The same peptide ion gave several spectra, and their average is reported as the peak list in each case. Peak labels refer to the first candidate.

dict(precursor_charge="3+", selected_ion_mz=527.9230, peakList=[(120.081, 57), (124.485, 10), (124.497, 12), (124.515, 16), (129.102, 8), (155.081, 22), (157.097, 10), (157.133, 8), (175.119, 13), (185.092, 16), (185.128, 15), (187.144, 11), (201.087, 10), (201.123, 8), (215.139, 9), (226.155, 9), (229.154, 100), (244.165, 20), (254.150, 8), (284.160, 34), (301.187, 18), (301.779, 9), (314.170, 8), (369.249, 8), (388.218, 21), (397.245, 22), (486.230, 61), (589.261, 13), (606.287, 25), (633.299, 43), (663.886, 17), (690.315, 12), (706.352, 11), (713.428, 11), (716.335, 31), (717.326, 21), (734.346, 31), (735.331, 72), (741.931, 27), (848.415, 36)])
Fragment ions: [(244.165, "y2 +PK"), (301.187, "y3 +G"), (388.218, "y4 +S"), (606.287, "y5 +W(diox)"), (735.331, "y6 +E"), (848.415, "y7 +L"), (486.230, "b4"), (633.299, "b5 +F"), (734.346, "b6 +T"), (129.102, "y1-H2O"), (226.155, "y2-H2O"), (284.160, "y3-NH3"), (589.261, "y5-NH3"), (120.081, "b2-NH3++"), (716.335, "b6-H2O"), (717.326, "b6-NH3"), (706.352, "a6"), (155.081, "internal GP"), (187.144, "internal TL-CO"), (215.139, "internal TL")]
Call: VRDDFTLEW(diox)SGPK 99%
Modifications: dioxidation on W9
Molecular formula: C70H104N18O24
Intensity explained: 62%
Backbone bonds with an ion: 8 of 12
Order taken from the database: V1-D4, P12-K13

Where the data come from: Taxonomy: Escherichia coli. The peptide ions were fragmented by HCD.